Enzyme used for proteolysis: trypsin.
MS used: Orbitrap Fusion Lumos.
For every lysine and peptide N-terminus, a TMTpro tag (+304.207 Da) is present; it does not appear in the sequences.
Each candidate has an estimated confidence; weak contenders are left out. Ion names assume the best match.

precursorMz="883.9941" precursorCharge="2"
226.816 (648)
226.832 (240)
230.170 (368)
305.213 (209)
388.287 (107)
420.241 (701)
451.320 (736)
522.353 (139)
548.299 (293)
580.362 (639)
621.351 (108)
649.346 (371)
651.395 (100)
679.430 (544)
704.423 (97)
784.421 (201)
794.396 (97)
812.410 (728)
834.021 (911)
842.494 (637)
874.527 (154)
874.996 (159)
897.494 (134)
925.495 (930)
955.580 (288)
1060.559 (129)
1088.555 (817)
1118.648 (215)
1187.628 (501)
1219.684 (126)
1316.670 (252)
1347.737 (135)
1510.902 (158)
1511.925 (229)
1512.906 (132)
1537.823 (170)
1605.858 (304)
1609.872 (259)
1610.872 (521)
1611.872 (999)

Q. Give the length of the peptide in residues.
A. 9 residues long.

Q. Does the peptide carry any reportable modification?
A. No, there is none to report.

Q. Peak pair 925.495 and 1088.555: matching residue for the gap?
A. gap=163.060; residue=tyrosine (Y); residue mass=163.063

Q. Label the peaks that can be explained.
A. 451.32 is y1 +K, 580.36 is y2 +E, 679.43 is y3 +V, 842.49 is y4 +Y, 955.58 is y5 +L, 1118.65 is y6 +Y, 1219.68 is y7 +T, 1347.74 is y8 +Q, 420.24 is b1 +D, 548.30 is b2 +Q, 649.35 is b3 +T, 812.41 is b4 +Y, 925.50 is b5 +L, 1088.56 is b6 +Y, 1187.63 is b7 +V, 1316.67 is b8 +E, 794.40 is b4-H2O, 621.35 is a3, 784.42 is a4, 897.49 is a5, 1060.56 is a6, 875.00 is parent-H2O++, 305.21 is whole tag

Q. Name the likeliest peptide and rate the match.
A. DQTYLYVEK
How sure: high, 99%

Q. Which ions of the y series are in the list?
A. y1, y2, y3, y4, y5, y6, y7 and y8.